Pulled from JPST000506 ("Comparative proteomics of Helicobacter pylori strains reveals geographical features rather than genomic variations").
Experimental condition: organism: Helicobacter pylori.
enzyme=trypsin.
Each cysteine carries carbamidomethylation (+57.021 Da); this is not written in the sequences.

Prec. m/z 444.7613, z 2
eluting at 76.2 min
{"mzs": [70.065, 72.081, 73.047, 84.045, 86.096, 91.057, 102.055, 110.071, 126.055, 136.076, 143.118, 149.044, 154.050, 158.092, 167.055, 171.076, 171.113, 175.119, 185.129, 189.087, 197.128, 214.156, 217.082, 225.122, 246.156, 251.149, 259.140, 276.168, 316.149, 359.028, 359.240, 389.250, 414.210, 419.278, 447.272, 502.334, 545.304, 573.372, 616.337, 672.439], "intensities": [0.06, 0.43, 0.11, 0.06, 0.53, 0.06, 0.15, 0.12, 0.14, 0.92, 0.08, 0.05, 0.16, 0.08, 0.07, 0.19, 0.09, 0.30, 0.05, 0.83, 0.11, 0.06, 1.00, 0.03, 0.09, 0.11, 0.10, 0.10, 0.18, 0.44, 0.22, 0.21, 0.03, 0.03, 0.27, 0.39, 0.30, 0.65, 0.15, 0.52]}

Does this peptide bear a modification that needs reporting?
No, nothing to report.

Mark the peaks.
175.119 → y1 +R
276.168 → y2 +T
389.250 → y3 +I
502.334 → y4 +L
573.372 → y5 +A
672.439 → y6 +V
217.082 → b2 +SE
316.149 → b3 +V
158.092 → y1-NH3
259.140 → y2-NH3
189.087 → a2
143.118 → int(VA-CO)
171.113 → int(VA)
185.129 → int(AL)
72.081 → V immonium
84.045 → E-H2O immonium
86.096 → L/I immonium
102.055 → E immonium

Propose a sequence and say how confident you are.
* SEVALITR, probability 0.99

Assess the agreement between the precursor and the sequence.
The error is +0.5 ppm relative to the theoretical m/z of 444.7611.

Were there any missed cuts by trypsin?
The peptide contains none.

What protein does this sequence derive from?
Aspartate--tRNA(Asp/Asn) ligase (aspS, P56459, Helicobacter pylori), residues 142 to 149.